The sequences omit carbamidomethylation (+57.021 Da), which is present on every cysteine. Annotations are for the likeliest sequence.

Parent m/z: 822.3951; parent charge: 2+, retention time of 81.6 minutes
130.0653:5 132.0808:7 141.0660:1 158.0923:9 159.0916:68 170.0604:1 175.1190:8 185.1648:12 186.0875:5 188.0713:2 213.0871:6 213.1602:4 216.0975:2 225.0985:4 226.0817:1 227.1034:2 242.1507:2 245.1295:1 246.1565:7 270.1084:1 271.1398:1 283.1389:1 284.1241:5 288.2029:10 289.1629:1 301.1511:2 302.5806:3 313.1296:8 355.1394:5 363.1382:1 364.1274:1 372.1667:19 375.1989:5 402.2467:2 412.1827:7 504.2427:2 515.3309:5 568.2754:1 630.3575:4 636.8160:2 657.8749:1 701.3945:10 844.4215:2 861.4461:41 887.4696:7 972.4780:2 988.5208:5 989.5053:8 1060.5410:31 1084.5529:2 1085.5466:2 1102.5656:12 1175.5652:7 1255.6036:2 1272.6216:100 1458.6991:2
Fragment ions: 1272.6216 [y11]; 159.0916 [imm(W)]; 861.4461 [y7]; 1060.5410 [y9]; 372.1667 [b3]; 158.0923 [a2]; 175.1190 [y1]; 989.5053 [y8]; 246.1565 [y2]; 412.1827 [internal PDAQ]; 1175.5652 [y10]; 213.0871 [internal PD]; 284.1241 [internal PDA]; 186.0875 [b2]; 375.1989 [y3]; 355.1394 [b3-17]; 1255.6036 [y11-17]; 636.8160 [y11^2]; 844.4215 [y7-17]; 972.4780 [y8-17]; 504.2427 [y4]; 1458.6991 [y12]; 245.1295 [internal PF]
Proposed sequence: NAWPDAQPFLEEAR [firm]
Monoisotopic mass: 1642.7740 Da
Error: +1.0 ppm
Share of listed intensity explained: 73%
Bonds covered: 10 of 13
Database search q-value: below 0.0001
Protein: non-specific serine/threonine protein kinase (KK1_011872, A0A151TF18)
Location: 94-107
Taxon: Cajanus cajan
Measured neutral mass: 1642.776 Da
Residues the ladder does not order: N1-A2, P8-L10

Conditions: Origin (species): Cajanus cajan. Leaf protein extraction, FASP digestion with trypsin, C18 stage-tip cleanup, LC-MS/MS on Q Exactive HF. Recorded for this sample: material: leaf. Digestion protease: trypsin. The instrument was Q Exactive HF.